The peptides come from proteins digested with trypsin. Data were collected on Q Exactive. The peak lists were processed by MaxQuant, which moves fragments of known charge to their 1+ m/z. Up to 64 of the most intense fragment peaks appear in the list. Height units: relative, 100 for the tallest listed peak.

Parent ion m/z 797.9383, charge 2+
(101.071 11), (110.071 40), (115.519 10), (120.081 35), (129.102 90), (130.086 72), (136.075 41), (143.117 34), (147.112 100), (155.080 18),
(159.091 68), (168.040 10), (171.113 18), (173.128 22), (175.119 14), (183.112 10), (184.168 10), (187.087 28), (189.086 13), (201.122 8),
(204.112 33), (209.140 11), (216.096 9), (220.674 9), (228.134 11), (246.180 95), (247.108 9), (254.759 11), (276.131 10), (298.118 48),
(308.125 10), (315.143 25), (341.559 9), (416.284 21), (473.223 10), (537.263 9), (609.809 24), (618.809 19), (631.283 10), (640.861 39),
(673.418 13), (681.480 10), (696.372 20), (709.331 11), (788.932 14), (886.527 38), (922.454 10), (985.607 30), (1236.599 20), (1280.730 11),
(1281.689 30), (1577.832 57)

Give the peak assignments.
147.112 y1; 246.180 y2; 416.284 y4; 673.418 y7; 886.527 y9; 985.607 y10; 1280.730 y13; 640.861 y13^2; 315.143 b2; 473.223 b4; 709.331 b6; 922.454 b8; 1236.599 b12; 618.809 b12^2; 129.102 y1-H2O; 130.086 y1-NH3; 696.372 y14-NH3^2; 298.118 b2-NH3; 609.809 b12-H2O^2; 788.932 prec-H2O^2; 143.117 int. GI-CO; 171.113 int. GI; 228.134 int. GIG; 101.071 Q immonium; 110.071 H immonium; 159.091 W immonium

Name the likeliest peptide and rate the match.
WQGTHVNVSGIGIVK
How sure: near certain
Could also be: none